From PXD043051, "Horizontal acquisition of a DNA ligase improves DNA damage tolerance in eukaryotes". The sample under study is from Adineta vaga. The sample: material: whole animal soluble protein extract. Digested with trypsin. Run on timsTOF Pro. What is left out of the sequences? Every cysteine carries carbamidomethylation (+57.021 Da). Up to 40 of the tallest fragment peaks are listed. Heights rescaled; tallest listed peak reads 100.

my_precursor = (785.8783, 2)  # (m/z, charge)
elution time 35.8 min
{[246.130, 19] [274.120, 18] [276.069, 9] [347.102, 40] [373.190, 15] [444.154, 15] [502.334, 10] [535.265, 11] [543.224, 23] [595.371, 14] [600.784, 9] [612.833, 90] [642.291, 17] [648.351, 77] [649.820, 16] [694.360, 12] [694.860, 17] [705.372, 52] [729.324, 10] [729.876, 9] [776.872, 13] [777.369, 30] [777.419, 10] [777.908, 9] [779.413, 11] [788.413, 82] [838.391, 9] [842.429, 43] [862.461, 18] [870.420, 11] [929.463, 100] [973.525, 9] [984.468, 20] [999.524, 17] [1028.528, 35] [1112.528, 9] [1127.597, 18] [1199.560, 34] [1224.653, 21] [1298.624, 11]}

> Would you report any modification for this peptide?
No, there is none to report.

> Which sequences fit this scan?
1) CDAPVVSHGLLCSR [confident, 99%]

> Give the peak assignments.
m/z 535.265: y4
m/z 648.351: y5
m/z 705.372: y6
m/z 842.429: y7
m/z 929.463: y8
m/z 1028.528: y9
m/z 1127.597: y10
m/z 1224.653: y11
m/z 612.833: y11^2
m/z 347.102: b3
m/z 444.154: b4
m/z 543.224: b5
m/z 642.291: b6
m/z 729.324: b7
m/z 776.872: p-H2O^2
m/z 777.369: p-NH3^2
m/z 274.120: LC internal

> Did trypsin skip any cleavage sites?
Missed sites: 0.

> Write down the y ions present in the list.
y4, y5, y6, y7, y8, y9, y10 and y11.

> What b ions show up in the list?
b3, b4, b5, b6 and b7.

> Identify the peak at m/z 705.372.
The peak at m/z 705.372 comes from y6, that is, the last 6 residues (GLLCSR), charge 1+.